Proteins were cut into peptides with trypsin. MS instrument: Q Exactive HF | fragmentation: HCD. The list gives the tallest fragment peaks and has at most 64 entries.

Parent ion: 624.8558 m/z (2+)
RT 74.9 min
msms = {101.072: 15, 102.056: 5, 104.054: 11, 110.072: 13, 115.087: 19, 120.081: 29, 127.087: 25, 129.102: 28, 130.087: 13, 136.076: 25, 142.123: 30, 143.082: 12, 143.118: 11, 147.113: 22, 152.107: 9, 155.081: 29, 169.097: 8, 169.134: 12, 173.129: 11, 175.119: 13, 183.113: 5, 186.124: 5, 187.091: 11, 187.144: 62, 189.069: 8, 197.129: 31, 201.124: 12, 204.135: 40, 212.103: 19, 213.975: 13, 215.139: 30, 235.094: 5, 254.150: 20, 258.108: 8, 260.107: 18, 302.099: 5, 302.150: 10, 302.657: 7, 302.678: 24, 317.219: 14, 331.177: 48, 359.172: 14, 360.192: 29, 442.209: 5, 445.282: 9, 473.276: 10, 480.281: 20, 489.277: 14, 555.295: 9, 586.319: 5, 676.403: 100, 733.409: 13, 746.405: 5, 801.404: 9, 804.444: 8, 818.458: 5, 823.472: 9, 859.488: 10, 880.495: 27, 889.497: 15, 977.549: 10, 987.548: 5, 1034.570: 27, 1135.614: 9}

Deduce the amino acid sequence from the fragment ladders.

Precursor m/z 624.8558, charge 2+, neutral mass 1247.697 Da.

The y ions, taken from the C-terminus, build up from water plus a proton (19.018):
y1 147.113: +128.095 = K
y2 204.135: +57.022 = G
y3 317.219: +113.084 = L/I
y4 480.281: +163.062 = Y
y6 676.403: +196.122 = a gap consistent with P + V
y7 823.472: +147.069 = F
y8 880.495: +57.023 = G
y9 977.549: +97.054 = P
y10 1034.570: +57.021 = G
y11 1135.614: +101.044 = T
From the end of the y ladder to the whole peptide (MH+): 113.09 = L/I

From these steps alone: LTGPGF(196.122 Da)YLGK. L stands for leucine or isoleucine, which have the same mass.

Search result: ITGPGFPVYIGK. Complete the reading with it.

196.122 = PV (calculated 196.121)
Its calculated mass is 1247.691 Da, and the precursor gives 1247.697.

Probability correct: 0.99
Assigned peaks: 147.113 [y1], 204.135 [y2], 317.219 [y3], 480.281 [y4], 676.403 [y6], 823.472 [y7], 880.495 [y8], 977.549 [y9], 489.277 [y9(2+)], 1034.570 [y10], 1135.614 [y11], 215.139 [b2], 129.102 [y1-H2O], 130.087 [y1-NH3], 186.124 [y2-H2O], 197.129 [b2-H2O], 254.150 [b3-H2O], 555.295 [b6-H2O], 187.144 [a2], 127.087 [internal GP-CO], 155.081 [internal GP], 212.103 [internal GPG], 302.150 [internal PGF], 359.172 [internal GPGF], 360.192 [internal PVY], 473.276 [internal PVYI], 120.081 [Imm-F], 136.076 [Imm-Y]